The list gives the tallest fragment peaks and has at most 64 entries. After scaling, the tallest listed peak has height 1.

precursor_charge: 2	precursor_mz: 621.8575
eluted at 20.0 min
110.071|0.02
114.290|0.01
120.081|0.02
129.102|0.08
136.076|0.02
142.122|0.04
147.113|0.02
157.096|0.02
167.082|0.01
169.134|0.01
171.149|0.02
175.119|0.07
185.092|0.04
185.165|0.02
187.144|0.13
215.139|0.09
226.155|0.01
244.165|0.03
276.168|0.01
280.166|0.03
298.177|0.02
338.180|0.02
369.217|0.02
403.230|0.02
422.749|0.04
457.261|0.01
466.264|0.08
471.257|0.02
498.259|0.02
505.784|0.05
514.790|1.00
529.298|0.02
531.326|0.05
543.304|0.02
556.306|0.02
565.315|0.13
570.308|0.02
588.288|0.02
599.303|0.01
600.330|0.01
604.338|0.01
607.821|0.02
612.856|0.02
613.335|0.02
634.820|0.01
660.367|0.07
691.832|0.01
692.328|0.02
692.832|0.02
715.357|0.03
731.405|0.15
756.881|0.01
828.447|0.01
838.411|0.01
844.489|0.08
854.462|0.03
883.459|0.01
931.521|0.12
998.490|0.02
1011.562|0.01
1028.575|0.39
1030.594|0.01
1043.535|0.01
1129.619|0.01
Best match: ITPSLAEKLDR [0.99]
Modified residues: none
Chemical formula: C54H95N15O18
Monoisotopic mass: 1241.6980 Da
Share of listed intensity explained: 78%
Bonds covered: 9 of 10
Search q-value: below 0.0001
Protein: GreA/GreB family elongation factor (Amuc_0531, B2UNZ9)
Protein's organism: Akkermansia muciniphila
Order not shown by the fragments: L9-D10
Ions assigned:
175.119,y1+
403.230,y3+
531.326,y4+
660.367,y5+
731.405,y6+
844.489,y7+
422.749,y7++
931.521,y8+
466.264,y8++
1028.575,y9+
514.790,y9++
1129.619,y10+
565.315,y10++
215.139,b2+
457.261,y8-H2O++
505.784,y9-H2O++
556.306,y10-H2O++
187.144,a2+
612.856,p-H2O++
157.096,internal PS-CO
167.082,internal PS-H2O
185.092,internal PS
280.166,internal PSL-H2O
298.177,internal PSL
498.259,internal PSLAE

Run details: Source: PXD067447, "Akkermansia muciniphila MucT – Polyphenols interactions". Organism: Akkermansia muciniphila ATCC BAA-835. Experimental condition: strain: MucT (ATCC BAA-835); material: cells; medium: basal medium; treatment: vehicle control; time: 21 h. Enzyme: trypsin. Instrument and fragmentation method: Orbitrap Exploris 480, HCD.